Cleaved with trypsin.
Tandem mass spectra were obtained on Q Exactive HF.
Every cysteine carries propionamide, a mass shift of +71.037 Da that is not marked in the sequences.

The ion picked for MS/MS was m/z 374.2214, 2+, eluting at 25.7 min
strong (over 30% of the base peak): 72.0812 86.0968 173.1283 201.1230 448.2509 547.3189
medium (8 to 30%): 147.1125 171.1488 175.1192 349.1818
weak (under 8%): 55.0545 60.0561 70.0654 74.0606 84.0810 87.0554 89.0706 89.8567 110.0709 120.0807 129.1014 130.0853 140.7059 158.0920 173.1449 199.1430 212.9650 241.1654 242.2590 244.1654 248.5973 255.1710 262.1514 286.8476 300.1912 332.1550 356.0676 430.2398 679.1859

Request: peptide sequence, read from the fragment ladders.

The uncharged mass of the precursor at m/z 374.2214 (2+) is 746.428 Da.

The y ions, taken from the C-terminus, build up from water plus a proton (19.018):
y1 175.1192: +156.1014 = R
y2 262.1514: +87.0322 = S
y3 349.1818: +87.0304 = S
y4 448.2509: +99.0691 = V
y5 547.3189: +99.0680 = V
Remainder from the last y ion to MH+: 200.12 = perhaps L/I + S, or T + V (order unknown)

Stepping through the b ions from the N-terminus, beginning from a proton (1.007):
b2 201.1230: +200.1157 = perhaps L/I + S, or T + V (order unknown)
b3 300.1912: +99.0682 = V

The steps fix <gap 200.1157>VVSSR, where a mass stands for residues that they leave open.

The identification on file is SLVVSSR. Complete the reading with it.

SL accounts for the 200.1157 gap (calc. 200.116).
Peptide mass: 746.429 Da (calculated).

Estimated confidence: firm
Peak assignments: 72.08 V immonium, 86.10 L/I immonium, 158.09 y1-NH3, 171.15 VV-CO internal, 173.13 a2, 175.12 y1, 199.14 VV internal, 201.12 b2, 262.15 y2, 300.19 b3, 332.16 y3-NH3, 349.18 y3, 430.24 y4-H2O, 448.25 y4, 547.32 y5